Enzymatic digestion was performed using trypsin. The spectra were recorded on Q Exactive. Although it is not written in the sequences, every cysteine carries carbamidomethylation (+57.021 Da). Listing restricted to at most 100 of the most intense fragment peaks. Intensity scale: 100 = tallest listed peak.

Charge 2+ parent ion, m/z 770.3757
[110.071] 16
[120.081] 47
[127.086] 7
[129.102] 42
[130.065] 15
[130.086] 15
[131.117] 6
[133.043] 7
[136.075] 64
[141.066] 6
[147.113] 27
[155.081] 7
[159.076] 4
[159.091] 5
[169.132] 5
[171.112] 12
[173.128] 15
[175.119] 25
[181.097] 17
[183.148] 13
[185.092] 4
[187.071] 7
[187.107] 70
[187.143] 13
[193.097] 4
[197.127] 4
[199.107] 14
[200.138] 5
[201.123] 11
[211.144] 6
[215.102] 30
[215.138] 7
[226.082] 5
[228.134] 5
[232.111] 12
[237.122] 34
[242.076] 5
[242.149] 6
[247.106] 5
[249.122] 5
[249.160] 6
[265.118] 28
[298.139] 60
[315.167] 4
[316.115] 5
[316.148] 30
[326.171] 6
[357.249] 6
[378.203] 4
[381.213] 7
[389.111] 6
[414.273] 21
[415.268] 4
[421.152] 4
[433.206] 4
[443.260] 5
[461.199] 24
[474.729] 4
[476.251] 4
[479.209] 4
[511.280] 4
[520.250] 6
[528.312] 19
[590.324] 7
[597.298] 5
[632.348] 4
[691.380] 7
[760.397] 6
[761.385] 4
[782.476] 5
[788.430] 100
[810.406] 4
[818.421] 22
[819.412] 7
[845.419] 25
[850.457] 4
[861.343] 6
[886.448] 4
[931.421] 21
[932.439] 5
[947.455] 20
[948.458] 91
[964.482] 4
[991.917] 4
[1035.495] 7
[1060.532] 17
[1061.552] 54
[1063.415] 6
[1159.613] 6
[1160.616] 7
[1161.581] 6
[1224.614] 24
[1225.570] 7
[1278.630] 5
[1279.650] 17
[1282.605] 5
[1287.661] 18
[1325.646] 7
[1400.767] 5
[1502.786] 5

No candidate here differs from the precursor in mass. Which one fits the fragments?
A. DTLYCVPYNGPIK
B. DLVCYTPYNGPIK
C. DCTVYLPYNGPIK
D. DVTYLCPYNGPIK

(D)
Match counts for b and y ions: 6 for A, 6 for B, 6 for C and 14 for D.

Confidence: 90%
Peak assignments:
127.09,GP-28 internal
129.10,y1-18
130.09,y1-17
133.04,imm C(cam)
136.08,imm Y
147.11,y1
155.08,GP internal
173.13,VT-28 internal
183.15,PI-28 internal
187.11,a2
201.12,VT internal
211.14,PI internal
215.10,b2
237.12,TY-28 internal
247.11,TY-18 internal
265.12,TY internal
298.14,b3-18
316.15,b3
357.25,y3
378.20,TYL internal
414.27,y4
421.15,CPY internal
461.20,b4-18
474.73,y8^2
479.21,b4
511.28,y5-17
528.31,y5
691.38,y6
761.39,precursor-18^2
788.43,y7
931.42,y8-17
948.46,y8
1061.55,y9
1224.61,y10
1325.65,y11